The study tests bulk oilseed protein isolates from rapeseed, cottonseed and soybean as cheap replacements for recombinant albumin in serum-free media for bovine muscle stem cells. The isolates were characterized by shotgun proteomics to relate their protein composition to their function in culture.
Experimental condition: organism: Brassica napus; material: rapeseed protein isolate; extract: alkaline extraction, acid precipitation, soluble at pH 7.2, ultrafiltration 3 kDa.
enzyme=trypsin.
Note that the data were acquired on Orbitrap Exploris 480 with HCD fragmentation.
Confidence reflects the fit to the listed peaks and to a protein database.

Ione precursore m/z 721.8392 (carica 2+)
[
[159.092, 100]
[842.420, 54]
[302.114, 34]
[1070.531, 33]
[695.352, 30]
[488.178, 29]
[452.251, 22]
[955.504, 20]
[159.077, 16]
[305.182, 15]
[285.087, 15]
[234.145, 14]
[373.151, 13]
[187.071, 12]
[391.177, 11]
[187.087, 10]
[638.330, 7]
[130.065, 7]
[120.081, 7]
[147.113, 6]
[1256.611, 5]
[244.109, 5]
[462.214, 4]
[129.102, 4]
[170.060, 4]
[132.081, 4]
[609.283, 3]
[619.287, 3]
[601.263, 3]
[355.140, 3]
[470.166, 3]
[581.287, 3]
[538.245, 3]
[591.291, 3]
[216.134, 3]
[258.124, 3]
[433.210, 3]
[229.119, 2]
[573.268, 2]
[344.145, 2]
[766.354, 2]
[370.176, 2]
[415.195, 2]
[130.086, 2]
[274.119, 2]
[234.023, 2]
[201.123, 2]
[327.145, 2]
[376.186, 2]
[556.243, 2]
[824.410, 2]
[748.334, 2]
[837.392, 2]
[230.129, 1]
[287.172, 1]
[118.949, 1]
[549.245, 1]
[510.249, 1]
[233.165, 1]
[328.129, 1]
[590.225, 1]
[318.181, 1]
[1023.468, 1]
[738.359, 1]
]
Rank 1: DAWDIFGWFASK
How sure: high
Modified residues: none | Precursor error: -1.9 ppm | Explained intensity: 86% | Backbone bonds with an ion: 10 of 11 | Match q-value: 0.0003 | Order not fixed by the main ion series: D1-A2
Peak annotations: 120.081 imm F, 129.102 y1-H2O, 130.086 y1-NH3, 147.113 y1, 159.077 a2, 159.092 imm W, 187.071 b2, 201.123 DI-CO internal, 216.134 y2-H2O, 229.119 DI internal, 230.129 AW-CO internal, 234.145 y2, 244.109 GW internal, 258.124 AW internal, 274.119 WD-CO internal, 287.172 y3-H2O, 302.114 WD internal, 305.182 y3, 318.181 IFG internal, 355.140 b3-H2O, 373.151 b3, 376.186 DIF internal, 391.177 FGW internal, 415.195 WDI internal, 433.210 DIFG internal, 452.251 y4, 462.214 GWFA internal, 470.166 b4-H2O, 488.178 b4, 538.245 FGWF internal, 573.268 a5, 601.263 b5, 638.330 y5, 695.352 y6, 748.334 b6, 824.410 y7-H2O, 842.420 y7, 955.504 y8, 1070.531 y9, 1256.611 y10